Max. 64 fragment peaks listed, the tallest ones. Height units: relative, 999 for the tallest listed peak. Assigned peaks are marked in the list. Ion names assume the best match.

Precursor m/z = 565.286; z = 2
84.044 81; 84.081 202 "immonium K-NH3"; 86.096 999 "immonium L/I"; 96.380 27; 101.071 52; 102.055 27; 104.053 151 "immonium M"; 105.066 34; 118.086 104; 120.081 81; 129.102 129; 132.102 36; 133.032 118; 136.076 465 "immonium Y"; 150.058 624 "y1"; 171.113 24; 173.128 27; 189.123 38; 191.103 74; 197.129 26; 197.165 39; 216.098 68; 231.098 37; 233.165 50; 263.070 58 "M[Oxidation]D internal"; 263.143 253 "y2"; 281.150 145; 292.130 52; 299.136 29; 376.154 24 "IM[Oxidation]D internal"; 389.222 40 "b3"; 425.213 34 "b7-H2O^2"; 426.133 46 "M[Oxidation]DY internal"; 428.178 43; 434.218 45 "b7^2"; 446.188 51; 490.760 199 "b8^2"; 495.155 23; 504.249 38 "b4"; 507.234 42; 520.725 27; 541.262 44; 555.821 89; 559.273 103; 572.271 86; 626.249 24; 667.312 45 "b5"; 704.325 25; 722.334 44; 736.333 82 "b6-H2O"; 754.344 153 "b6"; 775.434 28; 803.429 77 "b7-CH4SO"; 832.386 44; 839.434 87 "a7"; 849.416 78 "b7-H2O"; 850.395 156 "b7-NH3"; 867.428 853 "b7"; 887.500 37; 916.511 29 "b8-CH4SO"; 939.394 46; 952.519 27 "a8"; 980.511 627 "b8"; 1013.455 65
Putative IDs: {"KIM[Oxidation]DYSLLM": "secure"}
Modified residues: oxidation on M3
Molecular formula: C50H84N10O15S2
Share of listed intensity explained: 72%
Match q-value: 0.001
Observed mass: 1128.557 Da
Order not shown by the fragments: K1-M3
Likely interfering peptide: SQTEIYQYV [z=2] - 118.086 = y1, 216.098 = b2, 281.150 = y2, 446.188 = b4, 559.273 = b5, 572.271 = y4, 722.334 = b6, 1013.455 = b8

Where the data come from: Sample source (organism): Homo sapiens. The sample: run type: fraction series; strain: SK-N-MC expressing HLA-A*02:01; material: cells; health: Ewing sarcoma; treatment: interferon gamma; dose: 100 IU/mL; time: 24 h; extract: HLA class I peptides (bb7.2 immunoprecipitation); fraction: 9. No enzymatic digestion preceded the measurement of these peptides. Instrument = Orbitrap Fusion; fragmentation = HCD.